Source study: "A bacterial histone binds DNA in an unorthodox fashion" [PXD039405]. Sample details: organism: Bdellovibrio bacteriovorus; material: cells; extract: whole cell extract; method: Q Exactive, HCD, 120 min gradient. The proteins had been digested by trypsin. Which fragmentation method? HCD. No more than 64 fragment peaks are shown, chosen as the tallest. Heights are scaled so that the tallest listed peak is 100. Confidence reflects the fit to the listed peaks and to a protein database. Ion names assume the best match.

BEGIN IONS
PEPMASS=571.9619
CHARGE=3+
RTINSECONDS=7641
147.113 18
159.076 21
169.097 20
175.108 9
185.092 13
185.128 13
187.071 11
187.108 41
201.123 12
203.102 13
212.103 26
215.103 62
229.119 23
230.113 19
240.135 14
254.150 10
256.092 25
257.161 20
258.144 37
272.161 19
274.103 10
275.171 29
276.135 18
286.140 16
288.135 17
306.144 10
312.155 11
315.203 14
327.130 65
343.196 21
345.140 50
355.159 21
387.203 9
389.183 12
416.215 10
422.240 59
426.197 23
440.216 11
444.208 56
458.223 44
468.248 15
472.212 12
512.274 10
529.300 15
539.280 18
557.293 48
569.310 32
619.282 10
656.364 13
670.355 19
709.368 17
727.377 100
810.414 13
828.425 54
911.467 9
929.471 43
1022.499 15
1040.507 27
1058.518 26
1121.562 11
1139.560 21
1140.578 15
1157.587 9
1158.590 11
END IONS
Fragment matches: y1 147.113 | y2 275.171 | y3 422.240 | y4 569.310 | y5 670.355 | y6 727.377 | y7 828.425 | y8 929.471 | y9 1058.518 | y10 1157.587 | b2 215.103 | b3 286.140 | b5 444.208 | b6 557.293 | b7 656.364 | y2-H2O 257.161 | y6-H2O 709.368 | y7-H2O 810.414 | y8-H2O 911.467 | y9-H2O 1040.507 | b4-H2O 355.159 | b5-H2O 426.197 | b6-H2O 539.280 | a2 187.108 | a3 258.144 | a5 416.215 | a6 529.300 | internal AS 159.076 | internal TT-CO 175.108 | internal TT-H2O 185.092 | internal AI 185.128 | internal DA 187.071 | internal VE-CO 201.123 | internal TT 203.102 | internal ASA-H2O 212.103 | internal VE 229.119 | internal ASA 230.113 | internal SAI-H2O 254.150 | internal DAS-H2O 256.092 | internal SAI 272.161 | internal DAS 274.103 | internal FQ 276.135 | internal GTF-H2O 288.135 | internal GTF 306.144 | internal ASAI 343.196 | internal DASA 345.140 | y10 isotope 1158.590
Candidate sequences: {"VDASAIVETTGTFFQK": "99%"}
PTMs: none
Calculated monoisotopic mass: 1712.8621 Da
Backbone bonds with an ion: 13 of 15
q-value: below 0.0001
Protein match: Transketolase (B9G79_02120, A0A1Z3N4N1)
Protein positions: 658-673
Organism: Bdellovibrio bacteriovorus
Order not fixed by the main ion series: V1-D2, S4-A5